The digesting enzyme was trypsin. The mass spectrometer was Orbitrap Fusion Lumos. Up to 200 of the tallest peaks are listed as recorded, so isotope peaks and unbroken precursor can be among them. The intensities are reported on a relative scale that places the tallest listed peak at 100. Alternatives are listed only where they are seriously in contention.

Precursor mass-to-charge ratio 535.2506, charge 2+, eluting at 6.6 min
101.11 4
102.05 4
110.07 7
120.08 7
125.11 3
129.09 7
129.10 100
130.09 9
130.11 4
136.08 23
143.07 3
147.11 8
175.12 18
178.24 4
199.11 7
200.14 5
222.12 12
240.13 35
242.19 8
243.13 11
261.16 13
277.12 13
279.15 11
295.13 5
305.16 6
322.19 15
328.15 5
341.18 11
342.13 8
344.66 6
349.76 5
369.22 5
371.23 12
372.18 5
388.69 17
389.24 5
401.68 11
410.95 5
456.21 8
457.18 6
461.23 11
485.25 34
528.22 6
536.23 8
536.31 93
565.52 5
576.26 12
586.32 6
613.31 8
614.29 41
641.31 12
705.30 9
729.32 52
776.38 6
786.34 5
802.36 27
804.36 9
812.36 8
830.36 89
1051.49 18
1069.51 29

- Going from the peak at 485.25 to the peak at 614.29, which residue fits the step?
  Subtraction gives 129.04, which matches the residue mass of glutamate (E) (129.04).

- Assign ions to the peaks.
  y1 +R = 175.12, y2 +F = 322.19, y3 +Y = 485.25, y4 +E = 614.29, y5 +D = 729.32, y6 +T = 830.36, b2 +(-17.03)-QK = 240.13, b3 +T = 341.18, b4 +D = 456.21, y2-NH3 = 305.16, y6-H2O = 812.36, b2-H2O = 222.12, imm(K) = 101.11, imm(E) = 102.05, imm(F) = 120.08, imm(Y) = 136.08

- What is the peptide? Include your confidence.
  1) (-17.03)-QKTDEYFR (prob. 99%)

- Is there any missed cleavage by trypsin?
  The peptide has 1, after K2.

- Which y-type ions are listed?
  y1, y2, y3, y4, y5 and y6.

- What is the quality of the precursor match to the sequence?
  Using the theoretical m/z of 535.2511, one obtains an error of -0.9 ppm.